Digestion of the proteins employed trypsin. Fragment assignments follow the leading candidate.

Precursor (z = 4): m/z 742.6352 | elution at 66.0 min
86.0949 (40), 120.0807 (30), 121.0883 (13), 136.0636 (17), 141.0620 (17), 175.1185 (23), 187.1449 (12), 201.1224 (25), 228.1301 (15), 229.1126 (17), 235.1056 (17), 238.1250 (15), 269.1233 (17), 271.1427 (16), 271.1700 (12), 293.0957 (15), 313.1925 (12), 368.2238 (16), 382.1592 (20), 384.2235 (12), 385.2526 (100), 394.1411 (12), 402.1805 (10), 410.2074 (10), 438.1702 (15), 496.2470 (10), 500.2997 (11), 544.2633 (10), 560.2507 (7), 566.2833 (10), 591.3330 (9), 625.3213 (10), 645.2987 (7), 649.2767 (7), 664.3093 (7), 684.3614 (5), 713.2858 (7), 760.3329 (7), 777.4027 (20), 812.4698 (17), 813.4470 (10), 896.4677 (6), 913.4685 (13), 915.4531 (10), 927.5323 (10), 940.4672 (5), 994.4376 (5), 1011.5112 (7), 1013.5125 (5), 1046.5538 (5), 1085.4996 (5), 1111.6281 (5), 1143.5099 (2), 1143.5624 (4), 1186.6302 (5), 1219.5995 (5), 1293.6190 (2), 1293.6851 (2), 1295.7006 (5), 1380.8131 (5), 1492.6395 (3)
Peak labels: 175.1185 -> y1, 385.2526 -> y3, 500.2997 -> y4, 812.4698 -> y8, 927.5323 -> y9, 1186.6302 -> y12, 313.1925 -> b3, 384.2235 -> b4, 1011.5112 -> b10, 271.1700 -> y2-NH3, 368.2238 -> y3-NH3, 1111.6281 -> y11-H2O, 913.4685 -> y19-H2O(2+), 1219.5995 -> y25-H2O(2+), 566.2833 -> b6-NH3, 994.4376 -> b10-NH3, 271.1427 -> int(AQA), 86.0949 -> Imm-L/I
Interpretation: IAQAQANGEQIMAIVATAGTTDAGAIDPLR
P(correct): 0.90
Chemical formula: C125H211N37O44S
Theoretical neutral mass: 2966.5131 Da
Matched intensity: 41%
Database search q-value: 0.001
Order not fixed by the main ion series: I1-Q3, Q5-Q10, I11-A18, G19-T21, A23-I26, P28-L29